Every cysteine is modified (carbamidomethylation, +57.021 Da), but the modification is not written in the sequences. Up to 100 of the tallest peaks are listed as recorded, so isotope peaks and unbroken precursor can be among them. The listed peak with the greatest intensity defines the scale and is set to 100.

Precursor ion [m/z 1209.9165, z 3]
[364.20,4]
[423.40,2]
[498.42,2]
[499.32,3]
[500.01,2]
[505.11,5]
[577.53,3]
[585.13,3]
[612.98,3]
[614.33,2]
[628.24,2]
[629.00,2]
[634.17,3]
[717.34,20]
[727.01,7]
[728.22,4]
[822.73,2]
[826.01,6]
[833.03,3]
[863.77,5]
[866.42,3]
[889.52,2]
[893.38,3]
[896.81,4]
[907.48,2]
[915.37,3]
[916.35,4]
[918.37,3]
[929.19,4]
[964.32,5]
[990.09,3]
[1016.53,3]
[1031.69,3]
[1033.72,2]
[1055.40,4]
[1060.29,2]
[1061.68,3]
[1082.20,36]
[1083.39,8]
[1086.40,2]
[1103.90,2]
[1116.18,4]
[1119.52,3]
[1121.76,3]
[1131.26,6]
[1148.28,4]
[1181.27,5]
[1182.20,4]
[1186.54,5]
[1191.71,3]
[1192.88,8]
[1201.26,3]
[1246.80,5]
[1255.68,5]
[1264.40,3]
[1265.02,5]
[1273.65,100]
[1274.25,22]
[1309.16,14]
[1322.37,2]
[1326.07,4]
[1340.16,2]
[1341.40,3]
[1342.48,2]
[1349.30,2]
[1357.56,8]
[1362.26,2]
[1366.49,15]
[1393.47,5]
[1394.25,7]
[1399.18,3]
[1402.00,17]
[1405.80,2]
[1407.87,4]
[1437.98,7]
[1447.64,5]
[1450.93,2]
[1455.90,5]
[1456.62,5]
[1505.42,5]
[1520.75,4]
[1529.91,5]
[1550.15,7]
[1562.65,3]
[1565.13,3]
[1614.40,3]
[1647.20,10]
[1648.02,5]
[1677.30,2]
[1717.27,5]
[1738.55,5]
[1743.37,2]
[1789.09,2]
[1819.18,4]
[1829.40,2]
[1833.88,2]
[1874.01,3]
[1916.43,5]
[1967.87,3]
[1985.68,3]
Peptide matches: {"(ac)-AASEVAGVVANAPSPPESSSLCASKSDEGLPDGLSTK": "99%"}
PTMs: acetylation on the N-terminus; Theoretical neutral mass: 3626.7258 Da; Precursor mass error: +0.5 ppm; Matched intensity: 42%; Order taken from the database: A1-V5, A6-V8, P13-S14, P15-S26, D27-L30, P31-D32, G33-L34, S35-K37
Ion assignments:
mz,ion
1273.65,y25++
1082.20,b12
1402.00,y28++
1366.49,y27++
1309.16,y26++
1647.20,b34++
1083.39,b12 M+1
727.01,b8
1131.26,y11
826.01,b9
505.11,y5
1181.27,y23++
1455.90,b30++
1201.26,y12-NH3
500.01,b5

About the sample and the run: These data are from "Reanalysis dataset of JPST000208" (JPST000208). The sample analysed here came from Homo sapiens. Recorded for this sample: material: cultured cells; health: colorectal cancer; mixed cell lines: SW480 (non-metastatic) and SW620 (metastatic). Protease used: trypsin. The mass spectrometer used for acquisition was LTQ Orbitrap Velos. Fragment masses are of low resolution, good to about 0.5 m/z.